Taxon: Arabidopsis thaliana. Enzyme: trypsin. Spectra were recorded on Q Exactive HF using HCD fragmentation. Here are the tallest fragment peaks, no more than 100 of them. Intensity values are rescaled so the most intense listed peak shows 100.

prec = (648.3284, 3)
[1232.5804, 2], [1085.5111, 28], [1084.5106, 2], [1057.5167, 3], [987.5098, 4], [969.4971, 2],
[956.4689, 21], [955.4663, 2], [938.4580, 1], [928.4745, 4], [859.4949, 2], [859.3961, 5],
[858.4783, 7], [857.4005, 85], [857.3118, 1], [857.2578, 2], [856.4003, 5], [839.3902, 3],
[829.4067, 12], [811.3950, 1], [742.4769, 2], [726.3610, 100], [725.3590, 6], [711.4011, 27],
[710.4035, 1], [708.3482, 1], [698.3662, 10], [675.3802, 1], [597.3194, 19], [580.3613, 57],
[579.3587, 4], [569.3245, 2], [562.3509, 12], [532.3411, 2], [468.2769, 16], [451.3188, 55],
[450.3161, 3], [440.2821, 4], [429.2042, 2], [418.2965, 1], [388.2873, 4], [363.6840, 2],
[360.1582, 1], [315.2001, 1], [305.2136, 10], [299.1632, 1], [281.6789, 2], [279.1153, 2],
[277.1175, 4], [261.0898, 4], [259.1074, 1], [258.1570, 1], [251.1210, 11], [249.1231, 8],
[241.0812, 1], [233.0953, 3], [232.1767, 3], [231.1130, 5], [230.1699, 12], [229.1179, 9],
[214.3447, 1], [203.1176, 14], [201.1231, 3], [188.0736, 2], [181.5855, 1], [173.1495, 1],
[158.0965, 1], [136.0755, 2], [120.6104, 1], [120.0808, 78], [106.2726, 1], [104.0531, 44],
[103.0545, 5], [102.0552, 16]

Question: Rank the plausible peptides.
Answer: [TMTpro]-YEEMVEFMEK[TMTpro]
P(correct): 99%

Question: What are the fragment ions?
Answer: 102.0552 [imm(E)] | 104.0531 [imm(M)] | 120.0808 [imm(F)] | 136.0755 [imm(Y)] | 201.1231 [VE-CO internal] | 229.1179 [VE internal] | 233.0953 [EM-CO internal] | 249.1231 [EF-CO internal] | 251.1210 [FM-CO internal] | 259.1074 [EF-H2O internal] | 261.0898 [EM internal] | 277.1175 [EF internal] | 279.1153 [FM internal] | 281.6789 [y2-H2O^2] | 305.2136 [tag ion] | 360.1582 [EMV internal] | 440.2821 [a1] | 451.3188 [y1] | 468.2769 [b1] | 562.3509 [y2-H2O] | 569.3245 [a2] | 580.3613 [y2] | 597.3194 [b2] | 698.3662 [a3] | 708.3482 [b3-H2O] | 711.4011 [y3] | 726.3610 [b3] | 829.4067 [a4] | 839.3902 [b4-H2O] | 857.4005 [b4] | 928.4745 [a5] | 938.4580 [b5-H2O] | 956.4689 [b5] | 969.4971 [y5-H2O] | 987.5098 [y5] | 1057.5167 [a6] | 1085.5111 [b6] | 1232.5804 [b7]

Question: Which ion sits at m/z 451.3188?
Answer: The peak at m/z 451.3188 is the ion y1, which here means the last residue (K), charge 1+.

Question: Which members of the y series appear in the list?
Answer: y1, y2, y3 and y5.

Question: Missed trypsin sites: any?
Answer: Zero missed sites.

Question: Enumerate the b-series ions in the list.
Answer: b1, b2, b3, b4, b5, b6 and b7.